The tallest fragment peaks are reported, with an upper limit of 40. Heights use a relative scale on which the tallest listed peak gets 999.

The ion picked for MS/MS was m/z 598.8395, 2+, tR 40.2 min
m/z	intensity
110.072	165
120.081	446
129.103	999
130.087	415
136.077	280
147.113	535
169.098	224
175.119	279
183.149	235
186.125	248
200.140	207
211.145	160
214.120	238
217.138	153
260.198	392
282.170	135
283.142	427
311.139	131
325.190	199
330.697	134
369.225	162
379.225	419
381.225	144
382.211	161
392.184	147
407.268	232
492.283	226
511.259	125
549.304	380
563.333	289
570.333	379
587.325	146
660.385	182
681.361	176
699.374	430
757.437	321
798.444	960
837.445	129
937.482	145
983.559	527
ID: VNGKVEYFLK - 99%
Modifications: none; Formula: C57H89N13O15; Mass error: +3.6 ppm; Backbone bonds with an ion: 8 of 9; From protein: Chromobox protein homolog 3 (CBX3, Q13185); Position in protein: 41-50; Measured neutral mass: 1195.664 Da
Peak assignments:
147.113,y1
260.198,y2
407.268,y3
570.333,y4
699.374,y5
798.444,y6
983.559,y8
492.283,y8++
549.304,y9++
214.120,b2
937.482,b8
129.103,y1-H2O
130.087,y1-NH3
681.361,y5-H2O
381.225,b4-H2O
382.211,b4-NH3
186.125,a2
311.139,int. YF
392.184,int. VEY
120.081,Imm-F
136.077,Imm-Y

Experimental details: Derived from Homo sapiens. How were the ions fragmented? By HCD.